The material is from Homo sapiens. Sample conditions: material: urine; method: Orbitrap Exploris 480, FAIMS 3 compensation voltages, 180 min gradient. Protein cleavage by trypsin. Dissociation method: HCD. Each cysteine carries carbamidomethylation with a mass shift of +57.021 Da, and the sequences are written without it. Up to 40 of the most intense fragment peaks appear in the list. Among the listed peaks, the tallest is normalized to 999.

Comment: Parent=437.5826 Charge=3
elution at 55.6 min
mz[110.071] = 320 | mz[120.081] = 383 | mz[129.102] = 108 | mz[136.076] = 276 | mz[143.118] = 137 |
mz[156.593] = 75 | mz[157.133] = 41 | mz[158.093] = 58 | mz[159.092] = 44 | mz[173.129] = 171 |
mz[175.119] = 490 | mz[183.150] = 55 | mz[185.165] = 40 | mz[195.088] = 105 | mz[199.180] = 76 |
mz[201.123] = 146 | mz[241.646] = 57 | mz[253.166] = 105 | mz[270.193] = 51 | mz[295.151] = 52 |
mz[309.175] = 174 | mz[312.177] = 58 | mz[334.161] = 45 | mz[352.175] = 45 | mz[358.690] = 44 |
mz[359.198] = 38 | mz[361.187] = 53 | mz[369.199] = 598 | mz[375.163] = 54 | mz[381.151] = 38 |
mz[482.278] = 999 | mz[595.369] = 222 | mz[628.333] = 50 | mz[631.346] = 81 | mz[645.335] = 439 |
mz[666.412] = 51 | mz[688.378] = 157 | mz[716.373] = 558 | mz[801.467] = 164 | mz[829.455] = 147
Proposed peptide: LRPDYALLGHR
Estimated confidence: 99%
Molecular formula: C59H95N19O15
Calculated mass: 1309.7255 Da
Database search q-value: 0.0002
Protein match: N-acetylmuramoyl-L-alanine amidase (PGLYRP2, Q96PD5)
Protein positions: 513-523
Protein's organism: Homo sapiens
Neutral mass: 1309.726 Da
Termini: one end was not made by the enzyme
Order taken from the database: L1-R2, P3-D4
Fragment annotation: 175.119 = y1, 312.177 = y2, 156.593 = y2²⁺, 369.199 = y3, 241.646 = y4²⁺, 595.369 = y5, 666.412 = y6, 270.193 = b2, 482.278 = b4, 645.335 = b5, 716.373 = b6, 358.690 = b6²⁺, 829.455 = b7, 158.093 = y1-NH3, 295.151 = y2-NH3, 352.175 = y3-NH3, 253.166 = b2-NH3, 688.378 = a6, 801.467 = a7, 195.088 = internal-GH, 110.071 = immonium H, 136.076 = immonium Y